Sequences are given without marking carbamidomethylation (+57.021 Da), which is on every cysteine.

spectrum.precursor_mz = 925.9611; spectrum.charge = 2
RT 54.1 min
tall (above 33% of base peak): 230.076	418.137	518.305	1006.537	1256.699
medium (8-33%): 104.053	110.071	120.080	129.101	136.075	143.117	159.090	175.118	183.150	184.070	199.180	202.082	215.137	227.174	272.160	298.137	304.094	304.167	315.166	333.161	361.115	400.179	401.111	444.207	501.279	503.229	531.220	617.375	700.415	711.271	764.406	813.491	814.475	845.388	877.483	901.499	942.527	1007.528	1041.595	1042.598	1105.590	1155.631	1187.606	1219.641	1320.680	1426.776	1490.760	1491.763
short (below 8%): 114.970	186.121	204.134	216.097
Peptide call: NDMGLTNVEIM(+15.99)VPFVR
ID confidence: almost certain
Calculated mass: 1849.9066 Da
Precursor mass error: +0.5 ppm
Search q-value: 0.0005
Observed mass: 1849.908 Da
Peak assignments: 104.05 [Imm-M], 120.08 [Imm-F], 175.12 [y1], 202.08 [a2], 215.14 [int. LT], 216.10 [int. TN], 230.08 [b2], 272.16 [int. GLT], 304.09 [int. DMG], 315.17 [int. TNV], 361.12 [b3], 401.11 [b4-17], 418.14 [b4], 444.21 [int. TNVE], 501.28 [y4-17], 518.31 [y4], 531.22 [b5], 617.38 [y5], 764.41 [y6], 813.49 [y7-64], 845.39 [b8], 877.48 [y7], 1006.54 [y8], 1105.59 [y9], 1219.64 [y10], 1256.70 [y11-64], 1320.68 [y11]

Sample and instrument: Protease: trypsin. The spectra were recorded on Q Exactive HF-X.